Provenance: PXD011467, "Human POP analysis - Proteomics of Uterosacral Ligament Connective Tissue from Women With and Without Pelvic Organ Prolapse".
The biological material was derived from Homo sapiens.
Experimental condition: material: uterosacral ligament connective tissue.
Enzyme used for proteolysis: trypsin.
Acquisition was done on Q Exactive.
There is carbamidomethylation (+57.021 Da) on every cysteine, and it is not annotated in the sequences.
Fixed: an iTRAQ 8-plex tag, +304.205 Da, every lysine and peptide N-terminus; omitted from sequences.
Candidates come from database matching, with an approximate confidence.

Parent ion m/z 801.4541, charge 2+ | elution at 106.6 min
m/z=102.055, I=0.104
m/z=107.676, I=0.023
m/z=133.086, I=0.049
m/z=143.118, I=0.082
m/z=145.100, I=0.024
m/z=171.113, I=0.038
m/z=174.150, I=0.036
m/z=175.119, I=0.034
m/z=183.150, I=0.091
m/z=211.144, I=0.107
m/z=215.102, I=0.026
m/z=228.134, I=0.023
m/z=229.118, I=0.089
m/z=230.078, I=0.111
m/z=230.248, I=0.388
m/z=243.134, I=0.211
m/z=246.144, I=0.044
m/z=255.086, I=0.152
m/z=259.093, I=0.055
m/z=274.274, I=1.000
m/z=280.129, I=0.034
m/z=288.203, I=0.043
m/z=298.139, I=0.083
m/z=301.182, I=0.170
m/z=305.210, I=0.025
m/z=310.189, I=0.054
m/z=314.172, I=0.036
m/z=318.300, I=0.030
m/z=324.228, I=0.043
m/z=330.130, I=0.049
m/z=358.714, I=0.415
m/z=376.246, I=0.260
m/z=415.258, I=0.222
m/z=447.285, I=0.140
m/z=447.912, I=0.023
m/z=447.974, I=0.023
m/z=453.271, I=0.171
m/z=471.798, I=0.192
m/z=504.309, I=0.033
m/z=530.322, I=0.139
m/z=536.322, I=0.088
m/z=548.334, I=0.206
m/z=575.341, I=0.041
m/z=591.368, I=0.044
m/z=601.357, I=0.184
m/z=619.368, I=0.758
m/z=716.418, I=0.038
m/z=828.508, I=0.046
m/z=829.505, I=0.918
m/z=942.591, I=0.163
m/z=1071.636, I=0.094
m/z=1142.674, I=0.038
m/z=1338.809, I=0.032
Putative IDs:
1. AATAPLLEAVDNL, 99%
Calculated mass: 1600.8979 Da; Explained intensity: 55%; Backbone bonds with an ion: 10 of 12; Protein match: Talin-1 (TLN1, Q9Y490); Position in protein: 1560-1572; Peptide ends: one end was not made by the enzyme; Order not shown by the fragments: V10-D11, N12-L13
Marked peaks: 102.055 immonium E, 143.118 int. AV-CO, 171.113 int. AV, 183.150 int. PL-CO, 211.144 int. PL, 215.102 int. VD, 228.134 y2-H2O, 229.118 y2-NH3, 230.078 int. DN, 243.134 int. LE, 246.144 y2, 305.210 tag ion, 314.172 int. LEA, 324.228 int. PLL, 376.246 b1, 447.285 b2, 453.271 int. PLLE, 530.322 b3-H2O, 548.334 b3, 601.357 b4-H2O, 619.368 b4, 716.418 b5, 829.505 b6, 942.591 b7, 1071.636 b8, 1142.674 b9